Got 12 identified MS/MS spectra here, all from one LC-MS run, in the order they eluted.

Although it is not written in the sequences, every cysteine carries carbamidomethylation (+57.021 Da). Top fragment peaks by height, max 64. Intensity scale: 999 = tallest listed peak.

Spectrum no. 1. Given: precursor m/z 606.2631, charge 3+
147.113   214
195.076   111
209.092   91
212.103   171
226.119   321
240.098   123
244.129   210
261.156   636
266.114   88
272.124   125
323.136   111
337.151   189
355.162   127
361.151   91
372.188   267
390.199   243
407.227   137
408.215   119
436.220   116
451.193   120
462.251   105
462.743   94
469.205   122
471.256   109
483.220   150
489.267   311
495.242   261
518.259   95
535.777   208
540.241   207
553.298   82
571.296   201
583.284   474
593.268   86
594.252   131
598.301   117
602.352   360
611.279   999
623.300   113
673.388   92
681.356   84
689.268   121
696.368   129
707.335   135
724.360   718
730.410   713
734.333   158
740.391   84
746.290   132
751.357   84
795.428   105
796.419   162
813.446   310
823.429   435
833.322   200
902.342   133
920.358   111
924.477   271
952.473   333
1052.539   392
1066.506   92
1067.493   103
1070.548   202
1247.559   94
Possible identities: {"EGGYYHGSSQQQSSSSK": "90%"}
Theoretical neutral mass: 1815.7660 Da; Backbone bonds with an ion: 5 of 16
Explained peaks: y5+ (495.242), y4-H2O+ (390.199), y1+ (147.113), b8-H2O+ (833.322), y7-NH3+ (734.333), b7-H2O+ (746.290), b6-H2O+ (689.268), y6+ (623.300), b9-H2O+ (920.358), y12+ (1247.559), y7+ (751.357)

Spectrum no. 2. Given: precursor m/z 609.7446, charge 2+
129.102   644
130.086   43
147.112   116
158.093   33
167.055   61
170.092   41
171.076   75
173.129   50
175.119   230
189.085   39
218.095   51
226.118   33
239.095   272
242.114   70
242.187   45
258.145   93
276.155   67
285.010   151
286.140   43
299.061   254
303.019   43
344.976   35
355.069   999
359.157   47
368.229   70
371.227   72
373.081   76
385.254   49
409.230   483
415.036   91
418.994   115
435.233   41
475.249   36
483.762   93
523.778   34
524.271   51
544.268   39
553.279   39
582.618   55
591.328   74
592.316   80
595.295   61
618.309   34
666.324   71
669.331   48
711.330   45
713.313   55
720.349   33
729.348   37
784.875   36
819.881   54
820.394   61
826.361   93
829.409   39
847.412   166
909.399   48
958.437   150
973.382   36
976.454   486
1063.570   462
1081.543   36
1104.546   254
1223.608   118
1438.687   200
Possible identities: {"NMM[Oxidation]CAADPHR": "90%"}
Theoretical neutral mass: 1217.4740 Da; Backbone bonds with an ion: 5 of 9
Explained peaks: y3+ (409.230), y1+ (175.119), y7+ (826.361), y6+ (666.324), y5+ (595.295), a2+ (218.095), y8-CH4SO+ (909.399), y1-NH3+ (158.093)

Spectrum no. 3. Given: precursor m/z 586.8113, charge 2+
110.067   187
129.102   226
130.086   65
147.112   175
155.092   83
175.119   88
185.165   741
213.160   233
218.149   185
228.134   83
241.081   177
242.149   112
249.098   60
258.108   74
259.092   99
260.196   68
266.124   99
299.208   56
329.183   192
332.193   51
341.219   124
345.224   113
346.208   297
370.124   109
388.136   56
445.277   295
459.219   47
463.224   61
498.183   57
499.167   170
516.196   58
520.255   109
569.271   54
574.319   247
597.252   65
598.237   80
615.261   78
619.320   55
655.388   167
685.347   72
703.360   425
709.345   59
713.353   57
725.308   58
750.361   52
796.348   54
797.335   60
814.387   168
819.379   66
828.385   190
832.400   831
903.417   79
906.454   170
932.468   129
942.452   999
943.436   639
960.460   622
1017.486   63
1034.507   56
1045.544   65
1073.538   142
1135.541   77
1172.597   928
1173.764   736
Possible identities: {"VLQEEEVQAK": "99%"}
Theoretical neutral mass: 1171.6085 Da; Backbone bonds with an ion: 9 of 9
Explained peaks: y8-H2O+ (942.452), y7+ (832.400), a2+ (185.165), y8-NH3+ (943.436), y8+ (960.460), y6+ (703.360), y3+ (346.208), y4+ (445.277), y5+ (574.319), b2+ (213.160), y1-H2O+ (129.102), y3-NH3+ (329.183), y2+ (218.149), internal-EE-H2O (241.081), y1+ (147.112), y7-H2O+ (814.387), y9+ (1073.538), b3+ (341.219), internal-LQ (242.149), internal-EEE-H2O (370.124), internal-EE (259.092), internal-VQ (228.134), internal-QE (258.108), y6-H2O+ (685.347), y1-NH3+ (130.086), internal-QEEE (516.196), internal-EEE (388.136)
Further peaks fit a co-eluting peptide: LRDVNDDIGR (2+), giving y1+ (175.119), y3+ (345.224), b6+ (713.353), b7+ (828.385), y8+ (903.417)

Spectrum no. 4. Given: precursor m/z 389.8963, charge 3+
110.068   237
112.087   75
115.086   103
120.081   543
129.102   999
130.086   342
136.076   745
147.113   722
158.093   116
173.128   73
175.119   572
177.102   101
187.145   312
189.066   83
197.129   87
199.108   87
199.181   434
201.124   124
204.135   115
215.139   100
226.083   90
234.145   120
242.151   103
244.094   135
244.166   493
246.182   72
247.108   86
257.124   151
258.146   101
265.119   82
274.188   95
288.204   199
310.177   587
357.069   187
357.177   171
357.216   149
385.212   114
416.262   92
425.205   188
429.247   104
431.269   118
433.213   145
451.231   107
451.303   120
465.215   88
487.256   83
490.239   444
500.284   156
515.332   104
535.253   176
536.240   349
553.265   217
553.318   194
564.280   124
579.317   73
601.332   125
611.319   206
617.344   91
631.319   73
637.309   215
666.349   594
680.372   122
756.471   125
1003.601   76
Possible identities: {"LKDIPTAANPK": "99%"}
Theoretical neutral mass: 1166.6659 Da; Backbone bonds with an ion: 6 of 10
Explained peaks: y1-H2O+ (129.102), y1+ (147.113), y2+ (244.166), y1-NH3+ (130.086), y5+ (500.284), b3+ (357.216), y6+ (601.332), y7-H2O+ (680.372), y4+ (429.247)

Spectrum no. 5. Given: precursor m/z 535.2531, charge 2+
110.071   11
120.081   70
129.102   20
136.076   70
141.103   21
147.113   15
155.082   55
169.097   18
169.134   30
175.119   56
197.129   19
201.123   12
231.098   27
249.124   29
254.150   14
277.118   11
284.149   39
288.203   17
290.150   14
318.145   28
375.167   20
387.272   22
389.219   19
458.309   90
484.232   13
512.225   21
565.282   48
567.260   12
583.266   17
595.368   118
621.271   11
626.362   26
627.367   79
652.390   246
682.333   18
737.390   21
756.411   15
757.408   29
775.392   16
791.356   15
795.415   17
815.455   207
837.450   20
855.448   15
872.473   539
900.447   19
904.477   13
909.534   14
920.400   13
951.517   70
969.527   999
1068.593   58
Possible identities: {"M[Oxidation]FTADEALR": "90%"}
Theoretical neutral mass: 1068.4910 Da; Backbone bonds with an ion: 3 of 8
Explained peaks: imm(F) (120.081), y1+ (175.119), y2+ (288.203), y7+ (775.392)

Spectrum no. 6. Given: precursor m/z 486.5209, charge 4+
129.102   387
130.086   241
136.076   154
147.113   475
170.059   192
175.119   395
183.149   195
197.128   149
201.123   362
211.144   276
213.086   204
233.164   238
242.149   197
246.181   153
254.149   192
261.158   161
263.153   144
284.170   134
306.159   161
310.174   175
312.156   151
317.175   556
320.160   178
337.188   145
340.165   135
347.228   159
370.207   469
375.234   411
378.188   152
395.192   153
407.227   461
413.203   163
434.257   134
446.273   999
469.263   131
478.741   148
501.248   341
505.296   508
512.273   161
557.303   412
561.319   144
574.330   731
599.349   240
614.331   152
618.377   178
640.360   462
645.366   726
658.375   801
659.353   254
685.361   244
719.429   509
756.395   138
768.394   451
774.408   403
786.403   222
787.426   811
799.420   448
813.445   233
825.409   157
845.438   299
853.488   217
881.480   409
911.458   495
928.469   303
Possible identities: {"KRPEEQIVSAFPDVTVK": "90%"}
Theoretical neutral mass: 1942.0524 Da; Backbone bonds with an ion: 7 of 16
Explained peaks: y7-H2O+ (787.426), y6+ (658.375), y1+ (147.113), y6-H2O+ (640.360), b6+ (768.394), b7+ (881.480), y1-H2O+ (129.102), y1-NH3+ (130.086), a7+ (853.488), internal-PDVT (413.203), internal-PDVTV (512.273), y3+ (347.228), y2+ (246.181), b5-NH3++ (312.156), y5+ (561.319)
Further peaks fit a co-eluting peptide: LQQMLAEAQASLR (3+), giving y1+ (175.119), b2+ (242.149), b3+ (370.207), y3+ (375.234), y4+ (446.273), b4+ (501.248), y5+ (574.330), b5+ (614.331), y6+ (645.366), y7+ (774.408)

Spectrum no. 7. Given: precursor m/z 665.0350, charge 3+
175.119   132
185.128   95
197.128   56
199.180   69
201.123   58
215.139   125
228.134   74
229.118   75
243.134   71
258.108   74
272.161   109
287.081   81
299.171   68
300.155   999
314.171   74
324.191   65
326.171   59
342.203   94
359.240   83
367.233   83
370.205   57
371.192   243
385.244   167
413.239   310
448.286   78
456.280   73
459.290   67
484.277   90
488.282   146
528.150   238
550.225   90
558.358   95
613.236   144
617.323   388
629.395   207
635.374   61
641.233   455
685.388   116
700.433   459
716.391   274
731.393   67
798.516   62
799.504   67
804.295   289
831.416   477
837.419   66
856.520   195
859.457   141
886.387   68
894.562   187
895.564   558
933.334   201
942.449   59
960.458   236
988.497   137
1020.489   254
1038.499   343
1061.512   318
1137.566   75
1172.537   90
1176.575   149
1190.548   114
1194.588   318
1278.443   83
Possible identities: {"ELVMVHGASGGVGVAAVQIAK": "99%"}
Theoretical neutral mass: 1992.0826 Da; Backbone bonds with an ion: 10 of 20
Explained peaks: y7+ (700.433), b11+ (1038.499), b13+ (1194.588), b11-H2O+ (1020.489), y6+ (629.395), y9+ (856.520), b13-H2O+ (1176.575), a2+ (215.139), y5+ (558.358), b3+ (342.203), b12+ (1137.566), internal-GVA (228.134), b2+ (243.134), internal-AVQ (299.171), y4+ (459.290), y8+ (799.504), b8+ (837.419), b3-H2O+ (324.191), y2-NH3+ (201.123), internal-AAVQ (370.205)
Further peaks fit a co-eluting peptide: HDDCLYETEDVEEALR (3+), giving y1+ (175.119), y3+ (359.240), y4+ (488.282), b4+ (528.150), y5+ (617.323), b5+ (641.233), y6+ (716.391), b6+ (804.295), y7+ (831.416), b7+ (933.334), y8+ (960.458), y9+ (1061.512), y10+ (1190.548)

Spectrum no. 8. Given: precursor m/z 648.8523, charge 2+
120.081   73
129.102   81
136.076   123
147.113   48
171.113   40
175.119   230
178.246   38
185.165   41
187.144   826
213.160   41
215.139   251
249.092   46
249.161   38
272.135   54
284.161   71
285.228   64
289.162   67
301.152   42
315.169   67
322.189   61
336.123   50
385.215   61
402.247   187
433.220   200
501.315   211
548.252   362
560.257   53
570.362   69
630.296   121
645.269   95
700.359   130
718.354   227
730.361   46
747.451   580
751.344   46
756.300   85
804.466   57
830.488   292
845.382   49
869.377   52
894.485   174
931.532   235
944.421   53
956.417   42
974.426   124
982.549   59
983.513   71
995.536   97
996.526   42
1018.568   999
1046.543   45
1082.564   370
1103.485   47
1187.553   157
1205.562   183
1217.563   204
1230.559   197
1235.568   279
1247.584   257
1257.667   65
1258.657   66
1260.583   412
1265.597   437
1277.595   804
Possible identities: {"TLSTM[Oxidation]VFVLNR": "99%"}
Theoretical neutral mass: 1295.6908 Da; Backbone bonds with an ion: 8 of 10
Explained peaks: y9-CH4SO+ (1018.568), a2+ (187.144), y6+ (747.451), y9+ (1082.564), y7-CH4SO+ (830.488), b2+ (215.139), y8-CH4SO+ (931.532), y1+ (175.119), y4+ (501.315), y3+ (402.247), y7+ (894.485), y8+ (995.536), imm(F) (120.081), b3-H2O+ (284.161), y2+ (289.162), y2-NH3+ (272.135), internal-STM[Oxidation] (336.123)

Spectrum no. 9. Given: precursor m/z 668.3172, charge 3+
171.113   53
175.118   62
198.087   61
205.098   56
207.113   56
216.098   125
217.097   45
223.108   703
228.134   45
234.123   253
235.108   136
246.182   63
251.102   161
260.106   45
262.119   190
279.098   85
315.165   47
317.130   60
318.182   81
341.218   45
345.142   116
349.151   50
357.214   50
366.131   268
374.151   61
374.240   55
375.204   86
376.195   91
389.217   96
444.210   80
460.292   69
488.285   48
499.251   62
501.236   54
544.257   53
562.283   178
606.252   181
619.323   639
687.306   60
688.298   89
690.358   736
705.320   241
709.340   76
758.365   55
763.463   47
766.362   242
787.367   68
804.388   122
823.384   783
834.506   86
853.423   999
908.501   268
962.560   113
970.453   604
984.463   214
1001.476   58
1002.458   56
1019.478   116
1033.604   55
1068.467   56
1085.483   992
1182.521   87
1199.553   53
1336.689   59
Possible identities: {"NFSQEVVNTMYAGGMQVK": "99%"}
Theoretical neutral mass: 2001.9288 Da; Backbone bonds with an ion: 11 of 17
Explained peaks: y8+ (853.423), y7+ (690.358), y6+ (619.323), a2+ (234.123), b6+ (705.320), y9+ (984.463), b2+ (262.119), b5+ (606.252), internal-FS (235.108), internal-SQ (216.098), b7+ (804.388), b9+ (1019.478), internal-SQE (345.142), b6-NH3+ (688.298), y11-NH3+ (1182.521), internal-SQEV (444.210), b7-NH3+ (787.367), y2+ (246.182), internal-SQ-H2O (198.087), internal-GGMQ (374.151), b6-H2O+ (687.306), internal-GMQ (317.130), b9-H2O+ (1001.476), b9-NH3+ (1002.458), internal-FS-CO (207.113), y3+ (374.240), y11+ (1199.553), y3-NH3+ (357.214), b3+ (349.151), internal-VNT (315.165), internal-FS-H2O (217.097), internal-QV (228.134), internal-MQ (260.106)
Further peaks fit a co-eluting peptide: SYDFGGFWSNR (2+), giving y1+ (175.118), b2+ (251.102), b3+ (366.131), y3+ (376.195), y5+ (709.340), y6+ (766.362), y7+ (823.384), y8+ (970.453), y9+ (1085.483)

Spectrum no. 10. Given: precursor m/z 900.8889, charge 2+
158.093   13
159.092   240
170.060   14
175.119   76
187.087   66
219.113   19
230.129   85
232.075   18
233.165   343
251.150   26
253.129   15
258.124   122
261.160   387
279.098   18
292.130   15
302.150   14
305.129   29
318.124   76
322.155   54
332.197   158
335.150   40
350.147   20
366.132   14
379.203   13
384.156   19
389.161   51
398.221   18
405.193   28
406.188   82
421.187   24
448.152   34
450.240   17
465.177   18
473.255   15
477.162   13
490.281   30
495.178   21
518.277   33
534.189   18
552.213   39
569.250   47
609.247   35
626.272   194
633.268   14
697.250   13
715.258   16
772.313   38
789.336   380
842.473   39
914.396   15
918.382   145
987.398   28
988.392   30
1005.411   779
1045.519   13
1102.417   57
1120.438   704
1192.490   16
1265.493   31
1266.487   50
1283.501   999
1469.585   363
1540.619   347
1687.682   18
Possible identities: {"LFAWYDSEYGYACR": "99%"}
Theoretical neutral mass: 1799.7614 Da; Backbone bonds with an ion: 13 of 13
Explained peaks: y10+ (1283.501), y8+ (1005.411), y9+ (1120.438), b2+ (261.160), y6+ (789.336), y11+ (1469.585), y12+ (1540.619), a2+ (233.165), imm(W) (159.092), y5+ (626.272), b3+ (332.197), y7+ (918.382), internal-AW (258.124), internal-AW-CO (230.129), y3+ (406.188), y1+ (175.119), y2-NH3+ (318.124), y9-H2O+ (1102.417), internal-WY-CO (322.155), y3-NH3+ (389.161), y4+ (569.250), y2+ (335.150), internal-WYDS (552.213), y6-NH3+ (772.313), y5-NH3+ (609.247), b4+ (518.277), y10-H2O+ (1265.493), a4+ (490.281), y8-NH3+ (988.392), internal-FAW (405.193), y8-H2O+ (987.398), internal-AWY (421.187), internal-WY (350.147), internal-FA (219.113), internal-YGY (384.156), internal-AC (232.075), y13+ (1687.682), internal-WYD (465.177), internal-YD (279.098), internal-GYA (292.130), internal-YDS (366.132), y1-NH3+ (158.093)

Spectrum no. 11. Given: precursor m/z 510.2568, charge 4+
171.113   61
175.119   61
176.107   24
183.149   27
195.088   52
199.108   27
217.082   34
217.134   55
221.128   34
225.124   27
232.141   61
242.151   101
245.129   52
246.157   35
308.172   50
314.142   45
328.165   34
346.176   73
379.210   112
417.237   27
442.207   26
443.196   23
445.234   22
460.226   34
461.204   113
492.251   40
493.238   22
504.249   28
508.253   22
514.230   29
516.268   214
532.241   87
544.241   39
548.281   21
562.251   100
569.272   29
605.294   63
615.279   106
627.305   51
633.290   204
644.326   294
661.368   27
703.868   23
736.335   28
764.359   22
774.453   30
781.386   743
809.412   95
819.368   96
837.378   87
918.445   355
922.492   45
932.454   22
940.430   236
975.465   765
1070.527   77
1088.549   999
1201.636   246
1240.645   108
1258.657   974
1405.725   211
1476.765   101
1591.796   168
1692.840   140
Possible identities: {"TPFTDAFGLLGHHQHFGR": "99%"}
Theoretical neutral mass: 2036.9969 Da; Backbone bonds with an ion: 16 of 17
Explained peaks: y9+ (1088.549), y11+ (1258.657), y8+ (975.465), y6+ (781.386), y7+ (918.445), y5+ (644.326), y10+ (1201.636), y4+ (516.268), y12+ (1405.725), b6+ (633.290), y14+ (1591.796), y15+ (1692.840), internal-PFTD (461.204), y3+ (379.210), b6-H2O+ (615.279), y13+ (1476.765), b5+ (562.251), b8-H2O+ (819.368), internal-PFTDA (532.241), b8+ (837.378), b3+ (346.176), a6+ (605.294), y1+ (175.119), a2+ (171.113), y2+ (232.141), internal-PF-CO (217.134), internal-PF (245.129), internal-GH (195.088), y5-NH3+ (627.305), internal-LGH (308.172), b5-H2O+ (544.241), b3-H2O+ (328.165), internal-TD (217.082), b2+ (199.108), b17++ (932.454), b14+++ (508.253), y6-NH3+ (764.359), internal-LGHH (445.234)

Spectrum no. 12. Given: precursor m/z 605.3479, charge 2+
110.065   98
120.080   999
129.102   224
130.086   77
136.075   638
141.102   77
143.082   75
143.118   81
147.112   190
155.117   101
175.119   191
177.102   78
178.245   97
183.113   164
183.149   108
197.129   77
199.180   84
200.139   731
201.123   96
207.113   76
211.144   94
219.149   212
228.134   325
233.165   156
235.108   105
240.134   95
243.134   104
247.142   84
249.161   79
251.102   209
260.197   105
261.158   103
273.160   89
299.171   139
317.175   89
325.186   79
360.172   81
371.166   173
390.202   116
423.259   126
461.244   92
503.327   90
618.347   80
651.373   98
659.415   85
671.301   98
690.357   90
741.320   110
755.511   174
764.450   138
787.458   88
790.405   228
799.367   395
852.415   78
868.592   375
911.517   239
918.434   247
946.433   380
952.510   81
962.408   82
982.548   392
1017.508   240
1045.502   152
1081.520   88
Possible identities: {"NLAFLEVYIK": "99%"}
Theoretical neutral mass: 1208.6805 Da; Backbone bonds with an ion: 7 of 9
Explained peaks: imm(F) (120.080), a2+ (200.139), imm(Y) (136.075), y8+ (982.548), b2+ (228.134), y7+ (911.517), y1-H2O+ (129.102), y1+ (147.112), b3+ (299.171), y6+ (764.450), y3+ (423.259), internal-FLE (390.202), y2+ (260.197), y5+ (651.373), y1-NH3+ (130.086)

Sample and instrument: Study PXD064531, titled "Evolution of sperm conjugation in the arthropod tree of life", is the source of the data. Conditions of this sample: organism: Cuerna striata; material: spermatostyles (pooled from several males); extract: SDS-PAGE gel slice, in-gel tryptic digest; fraction: gel slice 4. The digestion used trypsin. For these measurements the instrument was Orbitrap Fusion Lumos.